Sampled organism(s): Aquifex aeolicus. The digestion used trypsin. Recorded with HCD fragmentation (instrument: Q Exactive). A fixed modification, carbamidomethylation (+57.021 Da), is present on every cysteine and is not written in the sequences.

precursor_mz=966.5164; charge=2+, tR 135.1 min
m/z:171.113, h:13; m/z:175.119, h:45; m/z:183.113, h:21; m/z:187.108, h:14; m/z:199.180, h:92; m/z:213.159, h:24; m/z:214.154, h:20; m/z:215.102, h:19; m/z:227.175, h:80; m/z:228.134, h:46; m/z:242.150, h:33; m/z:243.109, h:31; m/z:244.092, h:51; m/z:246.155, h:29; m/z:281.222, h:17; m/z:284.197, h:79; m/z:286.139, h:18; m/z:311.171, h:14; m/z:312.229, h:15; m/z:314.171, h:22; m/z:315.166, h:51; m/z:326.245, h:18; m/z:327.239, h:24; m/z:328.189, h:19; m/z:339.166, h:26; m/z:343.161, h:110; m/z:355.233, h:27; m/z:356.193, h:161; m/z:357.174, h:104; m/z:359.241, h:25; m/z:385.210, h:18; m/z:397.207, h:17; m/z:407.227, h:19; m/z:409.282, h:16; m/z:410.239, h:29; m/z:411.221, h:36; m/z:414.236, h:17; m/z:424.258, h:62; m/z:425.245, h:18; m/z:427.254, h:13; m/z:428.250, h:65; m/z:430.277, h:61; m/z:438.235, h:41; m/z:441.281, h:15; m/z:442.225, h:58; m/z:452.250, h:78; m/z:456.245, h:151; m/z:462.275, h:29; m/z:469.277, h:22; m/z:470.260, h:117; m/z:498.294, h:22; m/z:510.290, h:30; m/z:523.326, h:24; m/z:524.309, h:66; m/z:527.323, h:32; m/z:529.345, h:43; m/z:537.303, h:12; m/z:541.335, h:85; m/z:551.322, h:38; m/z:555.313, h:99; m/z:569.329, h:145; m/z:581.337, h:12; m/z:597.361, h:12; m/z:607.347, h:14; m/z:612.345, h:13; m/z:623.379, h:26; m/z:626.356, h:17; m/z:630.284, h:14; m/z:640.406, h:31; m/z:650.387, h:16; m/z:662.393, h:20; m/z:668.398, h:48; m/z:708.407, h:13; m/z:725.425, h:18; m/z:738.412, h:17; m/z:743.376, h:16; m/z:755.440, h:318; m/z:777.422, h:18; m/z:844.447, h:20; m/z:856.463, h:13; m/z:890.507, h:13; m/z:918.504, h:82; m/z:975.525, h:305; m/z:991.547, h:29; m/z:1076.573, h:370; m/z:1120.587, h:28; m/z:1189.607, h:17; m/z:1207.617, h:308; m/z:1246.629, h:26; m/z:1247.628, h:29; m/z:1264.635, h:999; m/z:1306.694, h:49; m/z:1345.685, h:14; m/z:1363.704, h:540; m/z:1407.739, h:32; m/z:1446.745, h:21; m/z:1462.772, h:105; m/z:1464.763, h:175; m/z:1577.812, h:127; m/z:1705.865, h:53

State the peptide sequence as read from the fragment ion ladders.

The neutral mass is 1931.018 Da for the 2+ precursor at m/z 966.5164.

Here is the y series, read from the C-terminus and starting from water plus a proton (19.018):
y1 175.119: +156.101 = R
y2 246.155: +71.036 = A
y3 359.241: +113.086 = L/I
y4 430.277: +71.036 = A
y5 529.345: +99.068 = V
y7 755.440: +226.095 = a gap that fits E + P (order open)
y8 918.504: +163.064 = Y
y9 975.525: +57.021 = G
y10 1076.573: +101.048 = T
y11 1207.617: +131.044 = M
y12 1264.635: +57.018 = G
y13 1363.704: +99.069 = V
y14 1462.772: +99.068 = V
y15 1577.812: +115.040 = D
y? 1705.865: +128.053 = a gap that fits Q, or A + G (order open)
Last y -> MH+ (whole peptide): 226.16 = a gap consistent with L/I + L/I

b series | from N-terminus | start H+ (1.007):
b2 227.175: +226.168 = a gap consistent with L/I + L/I
b3 284.197: +57.022 = G
b4 355.233: +71.036 = A
b5 470.260: +115.027 = D
b6 569.329: +99.069 = V
b7 668.398: +99.069 = V
b8 725.425: +57.027 = G
b9 856.463: +131.038 = M

From these steps alone: <226.168>GADVVGMTGY<226.095>VALAR. L = Leu or Ile.

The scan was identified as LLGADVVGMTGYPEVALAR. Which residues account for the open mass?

- LL: calculated 226.168, observed 226.168
- PE: calculated 226.095, observed 226.095
Total: 1931.019 Da calculated, 1931.018 Da from the precursor.

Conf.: almost certain
Peak annotations:
175.12,y1
246.16,y2
359.24,y3
430.28,y4
529.35,y5
755.44,y7
918.50,y8
975.53,y9
1076.57,y10
1207.62,y11
1264.64,y12
1363.70,y13
1462.77,y14
1577.81,y15
1705.87,y17
227.18,b2
284.20,b3
355.23,b4
470.26,b5
569.33,b6
668.40,b7
725.43,b8
856.46,b9
738.41,y7-NH3
1189.61,y11-H2O
1246.63,y12-H2O
1345.69,y13-H2O
452.25,b5-H2O
551.32,b6-H2O
650.39,b7-H2O
199.18,a2
327.24,a4
541.34,a6
640.41,a7
171.11,internal LG
187.11,internal DV-CO
215.10,internal DV
242.15,internal LGA
244.09,internal GAD
286.14,internal ADV
314.17,internal DVV
343.16,internal GADV
357.17,internal LGAD
385.21,internal ADVV
397.21,internal PEVA
510.29,internal PEVAL
1247.63,y12-H2O M+1
Probable second peptide in the scan: LNQIGTVSETLDTVMLAK [z=2] - b2 228.13, b3 356.19, y4 462.28, b4 469.28, y6 662.39, y7 777.42, y8 890.51, y9 991.55, y10 1120.59, y12 1306.69, y13 1407.74, y14 1464.76